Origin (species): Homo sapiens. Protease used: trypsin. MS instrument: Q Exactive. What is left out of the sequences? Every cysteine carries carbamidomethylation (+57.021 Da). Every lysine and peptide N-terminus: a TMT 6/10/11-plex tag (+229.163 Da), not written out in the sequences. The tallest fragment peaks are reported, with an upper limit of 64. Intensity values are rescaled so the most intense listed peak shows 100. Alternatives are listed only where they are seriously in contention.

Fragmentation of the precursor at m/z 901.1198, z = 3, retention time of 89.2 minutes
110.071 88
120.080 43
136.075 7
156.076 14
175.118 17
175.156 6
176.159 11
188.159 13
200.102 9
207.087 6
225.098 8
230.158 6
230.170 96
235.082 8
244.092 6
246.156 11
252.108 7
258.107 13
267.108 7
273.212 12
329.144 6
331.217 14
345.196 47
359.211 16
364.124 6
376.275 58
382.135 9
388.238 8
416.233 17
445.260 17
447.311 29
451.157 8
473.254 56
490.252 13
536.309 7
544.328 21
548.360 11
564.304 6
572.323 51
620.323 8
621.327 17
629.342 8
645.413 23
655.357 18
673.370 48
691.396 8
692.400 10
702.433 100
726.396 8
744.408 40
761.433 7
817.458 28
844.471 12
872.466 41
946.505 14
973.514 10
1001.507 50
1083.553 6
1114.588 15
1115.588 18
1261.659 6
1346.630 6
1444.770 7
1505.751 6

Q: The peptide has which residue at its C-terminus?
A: Lysine (K)

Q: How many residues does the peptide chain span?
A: Peptide length = 20 residues.

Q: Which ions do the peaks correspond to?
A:
imm. H: 110.071
imm. F: 120.080
internal AQ: 200.102
intact tag: 230.170
internal QD: 244.092
internal NH: 252.108
internal QE: 258.107
internal HE: 267.108
internal AQE: 329.144
b1: 345.196
internal HED-H2O: 364.124
y1: 376.275
internal HED: 382.135
a2: 445.260
y2: 447.311
b2: 473.254
a3: 544.328
y3: 548.360
b3: 572.323
y4: 645.413
b4-H2O: 655.357
b4: 673.370
y5: 702.433
b5-H2O: 726.396
b5: 744.408
y6: 817.458
a6: 844.471
b6: 872.466
y7: 946.505
a7: 973.514
b7: 1001.507
y8: 1083.553
b8: 1114.588
b8 M+1: 1115.588
b9: 1261.659

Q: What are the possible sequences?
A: DQVTAQEIFQDNHEDGPTAK
Confidence: almost certain

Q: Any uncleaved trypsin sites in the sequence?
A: No missed sites.

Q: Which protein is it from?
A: X-ray repair cross-complementing protein 5 (XRCC5, P13010), residues 546 to 565.